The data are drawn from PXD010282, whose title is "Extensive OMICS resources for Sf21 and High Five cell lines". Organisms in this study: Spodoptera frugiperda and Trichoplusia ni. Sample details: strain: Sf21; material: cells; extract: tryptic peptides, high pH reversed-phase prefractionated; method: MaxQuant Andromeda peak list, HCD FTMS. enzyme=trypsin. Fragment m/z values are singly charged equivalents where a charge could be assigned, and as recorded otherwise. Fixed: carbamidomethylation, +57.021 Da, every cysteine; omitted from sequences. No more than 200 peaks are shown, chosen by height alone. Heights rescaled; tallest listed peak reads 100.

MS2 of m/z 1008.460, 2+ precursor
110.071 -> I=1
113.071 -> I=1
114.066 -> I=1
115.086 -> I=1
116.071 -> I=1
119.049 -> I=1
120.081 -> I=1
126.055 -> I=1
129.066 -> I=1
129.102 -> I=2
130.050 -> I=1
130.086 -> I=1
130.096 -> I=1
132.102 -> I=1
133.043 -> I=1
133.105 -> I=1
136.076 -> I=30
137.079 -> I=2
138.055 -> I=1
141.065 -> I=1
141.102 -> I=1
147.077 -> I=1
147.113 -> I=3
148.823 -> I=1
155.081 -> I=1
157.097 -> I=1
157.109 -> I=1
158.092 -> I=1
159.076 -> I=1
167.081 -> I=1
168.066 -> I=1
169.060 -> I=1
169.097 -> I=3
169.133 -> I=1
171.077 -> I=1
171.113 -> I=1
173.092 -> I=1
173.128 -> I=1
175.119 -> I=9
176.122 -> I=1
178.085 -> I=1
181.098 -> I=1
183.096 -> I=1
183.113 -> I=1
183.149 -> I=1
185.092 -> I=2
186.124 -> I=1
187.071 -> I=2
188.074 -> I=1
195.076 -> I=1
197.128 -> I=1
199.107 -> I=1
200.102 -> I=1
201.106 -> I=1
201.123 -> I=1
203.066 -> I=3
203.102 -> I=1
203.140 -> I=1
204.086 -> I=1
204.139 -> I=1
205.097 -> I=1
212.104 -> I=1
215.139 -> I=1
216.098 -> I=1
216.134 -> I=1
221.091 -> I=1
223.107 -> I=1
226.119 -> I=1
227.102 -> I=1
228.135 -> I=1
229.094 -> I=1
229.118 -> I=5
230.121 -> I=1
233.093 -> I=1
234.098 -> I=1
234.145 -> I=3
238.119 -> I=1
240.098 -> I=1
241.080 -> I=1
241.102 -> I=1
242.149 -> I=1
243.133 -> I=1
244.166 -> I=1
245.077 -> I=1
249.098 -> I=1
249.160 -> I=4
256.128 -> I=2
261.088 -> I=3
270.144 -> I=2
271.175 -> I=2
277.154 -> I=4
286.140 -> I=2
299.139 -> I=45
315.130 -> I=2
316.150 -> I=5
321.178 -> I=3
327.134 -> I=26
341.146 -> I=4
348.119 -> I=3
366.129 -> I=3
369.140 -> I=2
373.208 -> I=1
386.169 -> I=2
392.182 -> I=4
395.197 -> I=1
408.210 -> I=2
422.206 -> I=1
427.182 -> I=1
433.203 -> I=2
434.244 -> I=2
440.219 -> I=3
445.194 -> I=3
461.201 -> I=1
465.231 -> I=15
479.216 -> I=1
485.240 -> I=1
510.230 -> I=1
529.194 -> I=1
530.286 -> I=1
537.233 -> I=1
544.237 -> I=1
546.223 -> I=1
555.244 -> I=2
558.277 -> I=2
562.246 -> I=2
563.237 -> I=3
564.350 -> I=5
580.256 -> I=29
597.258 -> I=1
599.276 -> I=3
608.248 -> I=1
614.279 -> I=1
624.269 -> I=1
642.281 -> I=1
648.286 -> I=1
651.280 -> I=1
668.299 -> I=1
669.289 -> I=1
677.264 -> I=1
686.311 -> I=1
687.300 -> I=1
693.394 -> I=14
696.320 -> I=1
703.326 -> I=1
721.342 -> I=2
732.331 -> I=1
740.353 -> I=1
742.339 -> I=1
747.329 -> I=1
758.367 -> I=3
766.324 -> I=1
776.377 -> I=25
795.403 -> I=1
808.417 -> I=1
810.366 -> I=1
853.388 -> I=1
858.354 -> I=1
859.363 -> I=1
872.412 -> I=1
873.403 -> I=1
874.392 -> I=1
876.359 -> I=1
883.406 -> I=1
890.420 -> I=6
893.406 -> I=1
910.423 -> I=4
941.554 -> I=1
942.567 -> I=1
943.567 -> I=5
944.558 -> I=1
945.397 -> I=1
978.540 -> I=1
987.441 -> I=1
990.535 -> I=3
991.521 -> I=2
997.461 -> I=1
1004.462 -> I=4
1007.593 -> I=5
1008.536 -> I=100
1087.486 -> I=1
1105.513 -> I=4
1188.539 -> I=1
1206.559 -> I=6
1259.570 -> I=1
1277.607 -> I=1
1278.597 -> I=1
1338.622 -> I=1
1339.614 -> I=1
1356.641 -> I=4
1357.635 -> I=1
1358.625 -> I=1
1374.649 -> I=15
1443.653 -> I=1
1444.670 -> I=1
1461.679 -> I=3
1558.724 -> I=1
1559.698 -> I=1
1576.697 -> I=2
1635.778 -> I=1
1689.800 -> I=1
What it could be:
1. YYLDSPATTNNPVN[Deamidated]GSSSK [secure]
Modifications: deamidation on N14
Elemental formula: C86H130N22O34
Monoisotopic mass: 2014.9120 Da
Intensity explained: 56%
Bond coverage: 16 of 18
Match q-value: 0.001
Residues the ladder does not order: P12-V13
Ion assignments: {"299.139": "a2", "136.076": "Y immonium", "580.256": "y6", "327.134": "b2", "776.377": "y8", "1374.649": "y14", "465.231": "y5", "1206.559": "y12", "890.420": "y9", "229.118": "internal LD", "316.150": "internal LDS", "1105.513": "y11", "277.154": "internal YL", "1004.462": "y10", "249.160": "internal YL-CO", "1356.641": "y14-H2O", "392.182": "internal YLD", "234.145": "y2", "147.113": "y1", "1461.679": "y15", "203.066": "internal DS", "321.178": "y3", "758.367": "y8-H2O", "599.276": "internal PATTNN", "169.097": "internal PA", "440.219": "b3", "1576.697": "y16", "408.210": "y4", "562.246": "y6-H2O", "555.244": "b4", "129.102": "y1-H2O", "185.092": "internal SP", "270.144": "internal PAT", "256.128": "internal SPA", "137.079": "Y immonium 13C", "141.102": "internal PA-CO", "1188.539": "y12-H2O", "479.216": "internal YLDS", "1277.607": "y13", "422.206": "b3-H2O", "130.086": "y1-NH3", "1357.635": "y14-H2O 13C", "238.119": "internal SPA-H2O", "642.281": "b5", "201.123": "internal LD-CO", "537.233": "b4-H2O", "169.133": "internal PV-CO", "1689.800": "y17", "614.279": "a5", "624.269": "b5-H2O", "167.081": "internal SP-H2O", "872.412": "y9-H2O", "230.121": "internal LD 13C", "157.097": "internal SP-CO", "216.134": "y2-H2O", "212.104": "internal NP", "893.406": "b8-H2O", "229.094": "internal NN", "216.098": "internal TN", "987.441": "y10-NH3", "197.128": "internal PV", "155.081": "internal AT-H2O", "203.102": "internal TT", "810.366": "b7", "173.092": "internal AT"}